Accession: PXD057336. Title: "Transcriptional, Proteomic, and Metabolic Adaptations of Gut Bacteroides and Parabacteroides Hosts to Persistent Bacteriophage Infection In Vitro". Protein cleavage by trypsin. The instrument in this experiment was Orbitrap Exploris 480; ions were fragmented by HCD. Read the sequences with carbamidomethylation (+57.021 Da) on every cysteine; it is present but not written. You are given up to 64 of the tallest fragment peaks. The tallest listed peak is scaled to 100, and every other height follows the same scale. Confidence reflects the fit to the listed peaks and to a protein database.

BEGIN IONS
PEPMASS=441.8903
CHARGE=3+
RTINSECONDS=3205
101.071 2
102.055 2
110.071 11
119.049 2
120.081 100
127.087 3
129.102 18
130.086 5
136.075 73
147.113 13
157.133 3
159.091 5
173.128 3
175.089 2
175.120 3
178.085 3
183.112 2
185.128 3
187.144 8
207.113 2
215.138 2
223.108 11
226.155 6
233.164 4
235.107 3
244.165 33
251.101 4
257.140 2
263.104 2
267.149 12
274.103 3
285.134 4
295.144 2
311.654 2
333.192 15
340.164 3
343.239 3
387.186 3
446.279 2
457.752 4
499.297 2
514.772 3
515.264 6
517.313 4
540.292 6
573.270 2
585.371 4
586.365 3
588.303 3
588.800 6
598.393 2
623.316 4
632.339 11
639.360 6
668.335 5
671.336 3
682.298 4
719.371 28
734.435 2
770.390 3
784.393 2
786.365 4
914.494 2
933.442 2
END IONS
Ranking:
* FFDN(deam)DVNKVPK (high, 90%)
* FFDNDVN(deam)KVPK (very low, 5%)
These differ only in where the modification sits.
Modified residues: deamidation on N4
Theoretical neutral mass: 1322.6507 Da
Mass error: -1.2 ppm
Explained intensity: 43%
Cleavages seen: 7 of 10
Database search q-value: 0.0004
Peak identities (best match): 120.081 -> Imm-F, 244.165 -> y_2, 129.102 -> y_1-H2O, 147.113 -> y_1, 267.149 -> a_2, 515.264 -> y_9^2, 226.155 -> y_2-H2O, 588.800 -> y_10^2, 130.086 -> y_1-NH3, 585.371 -> y_5, 457.752 -> y_8^2, 343.239 -> y_3, 914.494 -> y_8, 295.144 -> b_2